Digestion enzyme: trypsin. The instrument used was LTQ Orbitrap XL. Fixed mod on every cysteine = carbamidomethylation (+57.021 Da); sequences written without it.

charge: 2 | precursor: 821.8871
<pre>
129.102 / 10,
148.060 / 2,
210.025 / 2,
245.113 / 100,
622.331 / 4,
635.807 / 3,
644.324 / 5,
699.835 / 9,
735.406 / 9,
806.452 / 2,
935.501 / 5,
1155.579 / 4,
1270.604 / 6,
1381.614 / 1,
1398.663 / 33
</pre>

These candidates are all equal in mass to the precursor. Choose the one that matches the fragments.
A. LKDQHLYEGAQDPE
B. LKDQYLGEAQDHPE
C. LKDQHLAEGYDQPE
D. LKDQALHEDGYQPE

C; LKDQHLAEGYDQPE. Matches among the b and y ions: 7 for A, 4 for B, 10 for C and 8 for D.

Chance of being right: 99%
Annotated peaks: [(148.060, "y1+"), (245.113, "y2+"), (622.331, "b5+"), (806.452, "b7+"), (935.501, "b8+"), (1155.579, "b10+"), (1270.604, "b11+"), (635.807, "b11++"), (1398.663, "b12+"), (699.835, "b12++")]